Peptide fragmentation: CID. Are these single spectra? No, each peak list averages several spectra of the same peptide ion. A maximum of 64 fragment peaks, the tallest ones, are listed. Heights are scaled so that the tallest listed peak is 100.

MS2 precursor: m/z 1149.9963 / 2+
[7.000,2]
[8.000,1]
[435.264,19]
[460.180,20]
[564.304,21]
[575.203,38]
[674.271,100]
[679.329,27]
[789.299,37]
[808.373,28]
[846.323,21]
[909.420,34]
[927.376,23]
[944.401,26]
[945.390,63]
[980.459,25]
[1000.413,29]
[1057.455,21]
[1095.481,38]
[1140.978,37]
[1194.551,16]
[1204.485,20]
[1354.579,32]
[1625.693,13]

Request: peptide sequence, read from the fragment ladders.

With m/z 1149.9963 and charge 2+, the precursor has a neutral mass of 2297.978 Da.

y series | from C-terminus | start H2O + H+ (19.018):
y(n) 435.264: +416.246 = an unread stretch
y(n) 564.304: +129.040 = E
y(n) 679.329: +115.025 = D
y(n) 808.373: +129.044 = E
y(n) 909.420: +101.047 = T
y(n) 980.459: +71.039 = A
y(n) 1095.481: +115.022 = D
y(n) 1194.551: +99.070 = V
y(n) 1354.579: +160.028 = a gap, perhaps C + G
y(n) 1625.693: +271.114 = a gap, perhaps D + R
Subtract the last y ion from the whole peptide (MH+): 673.29 = an unread stretch

b series, N-terminal end first, starting from the mass of a proton (1.007):
b(n) 460.180: +459.173 = an unread stretch
b(n) 575.203: +115.023 = D
b(n) 674.271: +99.068 = V
b(n) 789.299: +115.028 = perhaps D
b(n) 846.323: +57.024 = G
b(n) 945.390: +99.067 = V
b(n) 1204.485: +259.095 = a gap, perhaps C + R, or M + Q

Partial sequence: [459.173 Da]DV[115.028 Da]GV[160.028 Da]VDATEDE[416.246 Da].

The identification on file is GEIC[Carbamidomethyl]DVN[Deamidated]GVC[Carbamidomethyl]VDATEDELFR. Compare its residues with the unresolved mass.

GEIC[Carbamidomethyl] weighs 459.179, for the gap of 459.173.
N[Deamidated] weighs 115.027, for the gap of 115.028.
C[Carbamidomethyl] weighs 160.031, for the gap of 160.028.
LFR weighs 416.254, for the gap of 416.246.
The peptide's calculated mass is 2297.978 Da.

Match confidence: very high
Fragment annotation: 435.26 y3, 460.18 b4, 564.30 y4, 575.20 b5, 674.27 b6, 679.33 y5, 789.30 b7, 808.37 y6, 846.32 b8, 909.42 y7, 927.38 b9-H2O, 945.39 b9, 980.46 y8, 1000.41 y17++, 1095.48 y9, 1140.98 p-H2O++, 1194.55 y10, 1204.49 b11, 1354.58 y11, 1625.69 y14